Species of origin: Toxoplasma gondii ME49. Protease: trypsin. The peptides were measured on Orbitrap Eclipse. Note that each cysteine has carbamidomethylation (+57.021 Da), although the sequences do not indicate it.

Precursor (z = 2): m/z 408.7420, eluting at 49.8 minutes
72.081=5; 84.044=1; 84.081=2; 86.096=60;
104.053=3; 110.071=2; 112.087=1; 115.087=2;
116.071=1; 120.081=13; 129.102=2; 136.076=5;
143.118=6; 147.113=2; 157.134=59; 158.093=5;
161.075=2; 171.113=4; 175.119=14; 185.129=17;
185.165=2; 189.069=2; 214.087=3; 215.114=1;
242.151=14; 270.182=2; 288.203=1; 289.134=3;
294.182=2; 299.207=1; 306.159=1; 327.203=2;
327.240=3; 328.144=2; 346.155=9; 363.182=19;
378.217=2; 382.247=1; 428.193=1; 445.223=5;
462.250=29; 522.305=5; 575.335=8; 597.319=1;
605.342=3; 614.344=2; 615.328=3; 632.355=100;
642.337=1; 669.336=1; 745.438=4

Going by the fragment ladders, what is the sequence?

Precursor (2+) at m/z 408.7420: neutral mass 815.469 Da.

Start at 19.018 (water plus a proton) and follow the y series from the C-terminus:
y1 175.119: +156.101 = R
y2 306.159: +131.040 = M
y3 363.182: +57.023 = G
y4 462.250: +99.068 = V
y5 575.335: +113.085 = L/I
y6 632.355: +57.020 = G
y7 745.438: +113.083 = L/I
Spacing between the final y ion and MH+: 71.04 = A

b ladder from the N-terminus, baseline proton = 1.007:
b2 185.129: +184.122 = a gap that may be A + L/I (this step gives no order)
b3 242.151: +57.022 = G

Matched peptide: ALGLVGMR. Calculated mass: 815.469 Da. Note that the steps do not separate L from I.

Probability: 99%
Assignments: y1 +R at 175.12 | y2 +M at 306.16 | y3 +G at 363.18 | y4 +V at 462.25 | y5 +L at 575.34 | y6 +G at 632.36 | y7 +L at 745.44 | b2 +AL at 185.13 | b3 +G at 242.15 | y1-NH3 at 158.09 | y2-NH3 at 289.13 | y3-NH3 at 346.16 | y4-NH3 at 445.22 | y6-NH3 at 615.33 | a2 at 157.13 | int. LG-CO at 143.12 | int. GM-CO at 161.08 | int. LG at 171.11 | int. GM at 189.07 | int. GLV at 270.18 | int. GLVG at 327.20 | V immonium at 72.08 | L/I immonium at 86.10 | M immonium at 104.05 | R-NH3 immonium at 112.09